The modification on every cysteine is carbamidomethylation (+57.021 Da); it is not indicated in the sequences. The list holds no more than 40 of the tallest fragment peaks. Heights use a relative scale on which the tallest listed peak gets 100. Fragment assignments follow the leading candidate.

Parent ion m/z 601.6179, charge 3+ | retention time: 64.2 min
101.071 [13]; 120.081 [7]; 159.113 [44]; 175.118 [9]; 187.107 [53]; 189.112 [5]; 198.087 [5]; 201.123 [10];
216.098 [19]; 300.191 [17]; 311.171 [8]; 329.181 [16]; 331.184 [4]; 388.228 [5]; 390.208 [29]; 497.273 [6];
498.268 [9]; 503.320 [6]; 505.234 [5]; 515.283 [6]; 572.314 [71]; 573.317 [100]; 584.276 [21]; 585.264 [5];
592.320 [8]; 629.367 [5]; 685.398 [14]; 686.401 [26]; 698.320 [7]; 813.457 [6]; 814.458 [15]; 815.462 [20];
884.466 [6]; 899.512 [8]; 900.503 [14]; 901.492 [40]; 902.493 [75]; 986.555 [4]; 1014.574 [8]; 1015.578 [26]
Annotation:
175.118  y1
698.320  y6
101.071  Q immonium
120.081  F immonium
Best match: KDCDQVVFLDAAEHR [uncertain]; AYNGNGNGGAGGQPSALAAR [outside chance]
Measured neutral mass: 1801.832 Da
Probable co-eluting peptide: SVISQIPTAQR, 2+, precursor 600.34. Ions: b2 187.107, b3 300.191, b5 515.283, y5 572.314, y6 685.398, y7 813.457

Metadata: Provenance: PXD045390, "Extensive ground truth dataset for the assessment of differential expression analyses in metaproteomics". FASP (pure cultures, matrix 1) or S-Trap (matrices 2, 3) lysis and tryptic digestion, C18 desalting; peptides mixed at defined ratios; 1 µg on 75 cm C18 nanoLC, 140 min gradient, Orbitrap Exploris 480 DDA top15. Protease: trypsin. Acquired on Orbitrap Exploris 480 with HCD.